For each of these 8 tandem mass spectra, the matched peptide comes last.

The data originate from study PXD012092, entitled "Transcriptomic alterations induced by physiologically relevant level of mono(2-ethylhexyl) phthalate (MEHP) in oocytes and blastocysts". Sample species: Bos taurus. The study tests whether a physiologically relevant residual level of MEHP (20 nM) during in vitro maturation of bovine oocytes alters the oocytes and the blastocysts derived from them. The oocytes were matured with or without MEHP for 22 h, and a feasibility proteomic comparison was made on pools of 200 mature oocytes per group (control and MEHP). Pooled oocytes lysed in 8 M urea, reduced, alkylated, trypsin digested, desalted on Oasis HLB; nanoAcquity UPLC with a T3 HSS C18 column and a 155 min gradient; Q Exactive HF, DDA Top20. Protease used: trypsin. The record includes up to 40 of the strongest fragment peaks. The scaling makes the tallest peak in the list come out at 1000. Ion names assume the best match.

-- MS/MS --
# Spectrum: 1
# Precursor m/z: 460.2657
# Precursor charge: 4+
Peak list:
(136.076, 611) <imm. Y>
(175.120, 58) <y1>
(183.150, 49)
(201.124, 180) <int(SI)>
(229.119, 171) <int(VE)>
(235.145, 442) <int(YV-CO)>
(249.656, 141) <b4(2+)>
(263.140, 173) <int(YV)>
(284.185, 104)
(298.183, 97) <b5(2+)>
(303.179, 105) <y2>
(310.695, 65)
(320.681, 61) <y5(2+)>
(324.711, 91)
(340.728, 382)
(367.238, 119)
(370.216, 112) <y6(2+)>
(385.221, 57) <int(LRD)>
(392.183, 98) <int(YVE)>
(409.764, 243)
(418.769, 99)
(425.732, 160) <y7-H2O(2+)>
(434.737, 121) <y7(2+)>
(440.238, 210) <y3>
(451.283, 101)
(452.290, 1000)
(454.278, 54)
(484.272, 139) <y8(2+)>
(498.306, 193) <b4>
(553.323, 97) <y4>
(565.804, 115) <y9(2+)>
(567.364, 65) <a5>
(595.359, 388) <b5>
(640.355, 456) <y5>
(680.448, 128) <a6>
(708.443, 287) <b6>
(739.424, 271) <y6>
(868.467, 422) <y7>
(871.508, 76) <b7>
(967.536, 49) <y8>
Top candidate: LLRDPIYVEVSIHQR
Confidence in the match: 0.99
Lower-ranked matches: -
Modified residues: none | Formula: C83H136N24O23 | Monoisotopic mass: 1837.0210 Da | Intensity explained: 70% | From protein: Zona pellucida sperm-binding protein 4 (ZP4, Q9BH11) | Neutral mass: 1837.034 Da | Order taken from the database: L1-D4

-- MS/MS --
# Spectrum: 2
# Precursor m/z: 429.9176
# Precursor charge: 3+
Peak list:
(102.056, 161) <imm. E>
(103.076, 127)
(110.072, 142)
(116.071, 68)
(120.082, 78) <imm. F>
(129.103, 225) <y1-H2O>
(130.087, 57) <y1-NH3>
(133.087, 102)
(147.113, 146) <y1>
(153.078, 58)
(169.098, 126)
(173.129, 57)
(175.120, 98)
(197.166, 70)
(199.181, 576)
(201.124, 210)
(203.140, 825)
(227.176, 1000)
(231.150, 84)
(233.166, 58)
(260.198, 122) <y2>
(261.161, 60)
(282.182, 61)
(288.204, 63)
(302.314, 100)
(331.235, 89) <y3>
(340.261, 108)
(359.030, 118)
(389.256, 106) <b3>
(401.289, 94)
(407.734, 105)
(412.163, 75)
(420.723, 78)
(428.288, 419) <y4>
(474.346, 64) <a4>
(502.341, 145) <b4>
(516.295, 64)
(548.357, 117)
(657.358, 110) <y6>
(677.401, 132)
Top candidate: KIFLENDPALK
Confidence in the match: 0.99
Lower-ranked matches: -
Modified residues: none | Formula: C60H98N14O17 | Monoisotopic mass: 1286.7234 Da | Intensity explained: 27% | From protein: NACHT domain-containing protein (LOC100301263, G3N2C1) | Neutral mass: 1286.731 Da | Order taken from the database: K1-F3, N6-D7

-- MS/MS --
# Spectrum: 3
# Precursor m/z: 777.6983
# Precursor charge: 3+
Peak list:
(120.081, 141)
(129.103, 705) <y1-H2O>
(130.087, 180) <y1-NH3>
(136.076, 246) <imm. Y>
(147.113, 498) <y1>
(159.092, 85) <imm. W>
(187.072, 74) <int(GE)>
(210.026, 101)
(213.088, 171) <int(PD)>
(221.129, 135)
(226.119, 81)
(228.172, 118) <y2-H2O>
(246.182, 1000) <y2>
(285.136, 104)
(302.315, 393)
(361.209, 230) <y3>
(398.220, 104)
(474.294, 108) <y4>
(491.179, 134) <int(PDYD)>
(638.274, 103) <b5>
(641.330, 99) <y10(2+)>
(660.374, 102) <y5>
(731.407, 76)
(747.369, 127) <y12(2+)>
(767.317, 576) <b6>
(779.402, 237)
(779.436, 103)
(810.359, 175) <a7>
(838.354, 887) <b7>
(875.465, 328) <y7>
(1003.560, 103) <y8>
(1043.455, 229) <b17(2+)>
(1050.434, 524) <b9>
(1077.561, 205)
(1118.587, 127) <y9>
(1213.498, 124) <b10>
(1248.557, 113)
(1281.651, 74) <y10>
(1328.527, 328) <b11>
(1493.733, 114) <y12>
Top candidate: RYTC(cam)GEAPDYDKSQWLDVK
Confidence in the match: 0.99
Lower-ranked matches: -
Modified residues: carbamidomethylation on C4 | Formula: C102H151N27O34S | Monoisotopic mass: 2330.0637 Da | Intensity explained: 81% | From protein: Glutathione S-transferase (GSTM3, Q2KIV8) | Neutral mass: 2330.073 Da | Order taken from the database: R1-G5, P8-D9, S13-Q14

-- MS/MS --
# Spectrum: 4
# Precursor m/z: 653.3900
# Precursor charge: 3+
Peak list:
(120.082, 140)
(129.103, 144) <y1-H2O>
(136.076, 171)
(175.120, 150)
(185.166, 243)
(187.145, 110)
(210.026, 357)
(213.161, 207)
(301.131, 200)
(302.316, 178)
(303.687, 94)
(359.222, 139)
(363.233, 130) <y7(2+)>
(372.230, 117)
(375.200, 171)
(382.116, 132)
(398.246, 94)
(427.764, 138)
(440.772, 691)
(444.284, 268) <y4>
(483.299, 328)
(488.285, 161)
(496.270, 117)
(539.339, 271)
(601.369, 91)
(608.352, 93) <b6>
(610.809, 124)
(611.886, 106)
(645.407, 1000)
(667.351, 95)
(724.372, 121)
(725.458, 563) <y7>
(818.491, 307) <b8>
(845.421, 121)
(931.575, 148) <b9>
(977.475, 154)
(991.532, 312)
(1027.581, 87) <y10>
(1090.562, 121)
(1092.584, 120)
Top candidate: VSPRPAPLLSNTPALPSIK
Confidence in the match: 0.90
Lower-ranked matches: -
Modified residues: none | Formula: C89H152N24O25 | Monoisotopic mass: 1957.1360 Da | Intensity explained: 21% | From protein: Alpha-methylacyl-CoA racemase (AMACR, Q148I9) | Neutral mass: 1957.148 Da | Order taken from the database: V1-A6, P7-L8, S10-T12, P13-L15, P16-K19

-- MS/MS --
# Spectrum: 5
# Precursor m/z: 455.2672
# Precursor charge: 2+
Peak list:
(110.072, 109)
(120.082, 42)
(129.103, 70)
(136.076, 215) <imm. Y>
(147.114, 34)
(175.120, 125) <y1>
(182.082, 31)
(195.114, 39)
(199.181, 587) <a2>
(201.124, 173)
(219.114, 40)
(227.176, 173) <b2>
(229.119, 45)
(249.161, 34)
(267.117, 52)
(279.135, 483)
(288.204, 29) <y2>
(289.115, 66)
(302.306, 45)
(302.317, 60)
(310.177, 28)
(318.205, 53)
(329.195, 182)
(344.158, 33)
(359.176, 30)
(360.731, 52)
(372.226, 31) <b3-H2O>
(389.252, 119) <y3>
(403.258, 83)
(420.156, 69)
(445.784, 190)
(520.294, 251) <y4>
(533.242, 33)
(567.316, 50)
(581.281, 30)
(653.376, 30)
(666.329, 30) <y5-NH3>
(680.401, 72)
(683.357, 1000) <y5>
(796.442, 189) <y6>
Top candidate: LLYMTLR
Confidence in the match: 0.99
Lower-ranked matches: -
Modified residues: none | Formula: C42H72N10O10S | Monoisotopic mass: 908.5154 Da | Intensity explained: 55% | From protein: NACHT domain-containing protein (A0A3Q1MRD1) | Neutral mass: 908.520 Da | Order taken from the database: none

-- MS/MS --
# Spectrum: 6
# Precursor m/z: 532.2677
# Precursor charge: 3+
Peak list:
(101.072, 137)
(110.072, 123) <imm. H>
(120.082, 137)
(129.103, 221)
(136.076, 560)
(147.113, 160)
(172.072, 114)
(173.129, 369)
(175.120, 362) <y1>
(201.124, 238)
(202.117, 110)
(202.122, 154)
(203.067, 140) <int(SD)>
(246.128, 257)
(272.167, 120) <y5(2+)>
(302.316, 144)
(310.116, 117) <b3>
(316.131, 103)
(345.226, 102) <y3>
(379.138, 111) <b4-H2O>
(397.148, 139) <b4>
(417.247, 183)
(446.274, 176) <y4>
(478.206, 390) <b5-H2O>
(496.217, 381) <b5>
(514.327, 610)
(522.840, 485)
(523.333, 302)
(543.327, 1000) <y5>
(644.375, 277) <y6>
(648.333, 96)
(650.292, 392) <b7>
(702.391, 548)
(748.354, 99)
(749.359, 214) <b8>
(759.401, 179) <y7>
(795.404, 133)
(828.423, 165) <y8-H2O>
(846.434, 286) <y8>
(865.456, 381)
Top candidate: DGHSVPGVSDTPTGLR
Confidence in the match: 0.99
Lower-ranked matches: -
Modified residues: none | Formula: C66H107N21O25 | Monoisotopic mass: 1593.7747 Da | Intensity explained: 46% | From protein: Wee1-like protein kinase (WEE2, A0AAA9TMY2) | Neutral mass: 1593.781 Da | Order taken from the database: D1-H3, P6-G7, G14-L15

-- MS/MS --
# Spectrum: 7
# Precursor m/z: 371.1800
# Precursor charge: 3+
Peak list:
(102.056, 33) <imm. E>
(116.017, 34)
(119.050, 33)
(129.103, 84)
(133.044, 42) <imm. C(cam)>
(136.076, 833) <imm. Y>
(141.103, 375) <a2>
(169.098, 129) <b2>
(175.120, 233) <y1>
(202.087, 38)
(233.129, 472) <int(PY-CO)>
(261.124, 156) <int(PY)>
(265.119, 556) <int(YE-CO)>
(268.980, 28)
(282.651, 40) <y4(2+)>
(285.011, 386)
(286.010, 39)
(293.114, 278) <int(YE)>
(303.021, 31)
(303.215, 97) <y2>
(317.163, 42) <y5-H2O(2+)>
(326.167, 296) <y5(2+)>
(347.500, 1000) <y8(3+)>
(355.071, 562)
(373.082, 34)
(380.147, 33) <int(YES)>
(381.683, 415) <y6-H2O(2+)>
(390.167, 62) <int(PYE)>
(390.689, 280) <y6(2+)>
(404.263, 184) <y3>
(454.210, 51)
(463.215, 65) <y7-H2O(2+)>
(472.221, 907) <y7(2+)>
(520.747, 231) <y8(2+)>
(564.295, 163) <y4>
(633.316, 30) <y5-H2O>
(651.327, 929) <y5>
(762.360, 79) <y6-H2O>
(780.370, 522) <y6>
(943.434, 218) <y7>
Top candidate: APYESC(cam)TKR
Confidence in the match: 0.99
Lower-ranked matches: -
Modified residues: carbamidomethylation on C6 | Formula: C46H74N14O16S | Monoisotopic mass: 1110.5128 Da | Intensity explained: 87% | From protein: Zona pellucida sperm-binding protein 2 (ZP2, Q9BH10) | Neutral mass: 1110.518 Da | Order taken from the database: none

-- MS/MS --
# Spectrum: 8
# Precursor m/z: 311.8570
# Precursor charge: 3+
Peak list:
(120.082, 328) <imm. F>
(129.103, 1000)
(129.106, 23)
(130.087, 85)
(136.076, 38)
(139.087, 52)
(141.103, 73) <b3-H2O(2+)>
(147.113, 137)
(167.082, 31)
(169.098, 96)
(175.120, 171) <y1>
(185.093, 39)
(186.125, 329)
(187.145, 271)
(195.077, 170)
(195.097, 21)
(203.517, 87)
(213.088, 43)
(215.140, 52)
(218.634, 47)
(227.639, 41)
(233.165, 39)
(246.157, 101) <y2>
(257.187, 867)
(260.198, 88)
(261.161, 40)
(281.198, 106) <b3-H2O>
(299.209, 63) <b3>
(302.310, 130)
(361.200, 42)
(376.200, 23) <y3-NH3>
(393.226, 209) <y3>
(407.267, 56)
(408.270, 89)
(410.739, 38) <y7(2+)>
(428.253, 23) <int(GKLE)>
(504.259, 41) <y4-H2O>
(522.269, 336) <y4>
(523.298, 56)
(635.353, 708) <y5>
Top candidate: LGKLEFAR
Confidence in the match: 0.99
Lower-ranked matches: -
Modified residues: none | Formula: C43H72N12O11 | Monoisotopic mass: 932.5444 Da | Intensity explained: 36% | From protein: [F-actin]-monooxygenase MICAL1 (MICAL1, F1MH07) | Neutral mass: 932.549 Da | Order taken from the database: G2-K3